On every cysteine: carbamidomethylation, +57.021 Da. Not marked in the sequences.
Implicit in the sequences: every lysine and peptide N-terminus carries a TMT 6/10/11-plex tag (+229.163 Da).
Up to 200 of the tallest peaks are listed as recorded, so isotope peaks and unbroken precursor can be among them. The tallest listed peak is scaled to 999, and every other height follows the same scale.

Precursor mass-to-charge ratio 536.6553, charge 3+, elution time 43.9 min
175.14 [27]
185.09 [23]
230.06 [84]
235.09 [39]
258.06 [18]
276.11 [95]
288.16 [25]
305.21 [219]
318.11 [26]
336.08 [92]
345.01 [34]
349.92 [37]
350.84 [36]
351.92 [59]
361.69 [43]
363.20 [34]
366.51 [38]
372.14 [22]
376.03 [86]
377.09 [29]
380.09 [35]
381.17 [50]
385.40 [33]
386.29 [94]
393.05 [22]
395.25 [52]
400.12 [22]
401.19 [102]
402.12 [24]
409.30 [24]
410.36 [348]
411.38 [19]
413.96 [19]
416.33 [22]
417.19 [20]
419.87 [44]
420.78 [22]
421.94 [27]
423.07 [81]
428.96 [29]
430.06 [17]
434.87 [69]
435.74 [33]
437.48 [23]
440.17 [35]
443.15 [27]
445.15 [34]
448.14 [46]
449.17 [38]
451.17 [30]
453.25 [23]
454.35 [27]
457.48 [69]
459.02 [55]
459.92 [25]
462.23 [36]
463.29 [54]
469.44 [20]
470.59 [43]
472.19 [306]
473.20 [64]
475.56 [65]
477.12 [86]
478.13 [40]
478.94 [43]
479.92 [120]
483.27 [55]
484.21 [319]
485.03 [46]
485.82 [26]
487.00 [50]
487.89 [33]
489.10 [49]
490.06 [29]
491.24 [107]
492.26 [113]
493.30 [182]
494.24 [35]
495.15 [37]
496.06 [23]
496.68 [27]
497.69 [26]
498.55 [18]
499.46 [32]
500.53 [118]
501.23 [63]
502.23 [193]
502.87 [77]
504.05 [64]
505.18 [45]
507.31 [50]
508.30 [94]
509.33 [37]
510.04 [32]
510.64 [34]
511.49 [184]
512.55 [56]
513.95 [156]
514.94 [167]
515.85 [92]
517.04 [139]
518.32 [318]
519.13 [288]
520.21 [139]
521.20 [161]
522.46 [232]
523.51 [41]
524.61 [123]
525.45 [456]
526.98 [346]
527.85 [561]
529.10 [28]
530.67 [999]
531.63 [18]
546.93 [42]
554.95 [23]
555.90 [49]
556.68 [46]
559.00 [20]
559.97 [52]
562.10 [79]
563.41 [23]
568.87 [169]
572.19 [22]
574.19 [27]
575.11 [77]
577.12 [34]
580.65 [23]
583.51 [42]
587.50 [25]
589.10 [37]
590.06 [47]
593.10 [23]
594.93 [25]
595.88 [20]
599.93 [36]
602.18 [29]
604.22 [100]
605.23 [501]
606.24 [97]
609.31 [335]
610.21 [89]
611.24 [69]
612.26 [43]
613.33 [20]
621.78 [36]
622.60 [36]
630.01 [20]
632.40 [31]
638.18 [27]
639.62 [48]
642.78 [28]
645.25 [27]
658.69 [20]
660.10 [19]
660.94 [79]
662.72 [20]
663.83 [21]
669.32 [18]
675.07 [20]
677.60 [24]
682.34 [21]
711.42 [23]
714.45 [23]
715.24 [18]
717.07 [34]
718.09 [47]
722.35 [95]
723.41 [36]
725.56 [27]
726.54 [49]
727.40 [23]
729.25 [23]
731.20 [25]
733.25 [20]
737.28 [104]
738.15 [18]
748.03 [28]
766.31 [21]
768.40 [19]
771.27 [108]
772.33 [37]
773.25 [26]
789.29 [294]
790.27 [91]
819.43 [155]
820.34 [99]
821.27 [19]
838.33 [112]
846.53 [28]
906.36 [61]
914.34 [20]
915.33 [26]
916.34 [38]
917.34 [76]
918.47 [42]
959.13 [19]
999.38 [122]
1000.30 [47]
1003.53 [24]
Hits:
1. DFLPSPLHALLR | 99%
Elemental formula: C73[13C]4H123N18[15N]O18 | Monoisotopic mass: 1606.9398 Da | Share of listed intensity explained: 35% | Bond coverage: 8 of 11 | Taxon: Homo sapiens | Precursor neutral mass: 1606.944 Da | Order taken from the database: D1-F2, P4-S5, L11-R12
Fragment assignments:
288.16  y2
305.21  y5++
401.19  y3
402.12  y3 isotope
410.36  y7++
472.19  y4
473.20  y4 isotope
491.24  b7-H2O++
492.26  b2
493.30  y9-H2O++
500.53  b7++
502.23  y9++
530.67  precursor-H2O+++
568.87  b8++
604.22  b9++
605.23  b3
606.24  b3 isotope
609.31  y5
610.21  y5 isotope
722.35  y6
723.41  y6 isotope
771.27  b5-H2O
772.33  b5-H2O isotope
789.29  b5
790.27  b5 isotope
819.43  y7
820.34  y7 isotope
999.38  b7
1000.30  b7 isotope
1003.53  y9

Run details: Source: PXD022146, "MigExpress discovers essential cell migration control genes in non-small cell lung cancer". This one is from Homo sapiens. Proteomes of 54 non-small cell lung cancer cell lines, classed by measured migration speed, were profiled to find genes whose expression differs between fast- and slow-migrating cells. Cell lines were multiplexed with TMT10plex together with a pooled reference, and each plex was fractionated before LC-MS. Experimental condition: material: cultured cells (cell lysate); medium: RPMI with 10% FBS. Cleaved with trypsin. The measurements used Orbitrap Fusion Lumos as the mass spectrometer and CID for fragmentation. Fragment tolerance: 0.5 m/z.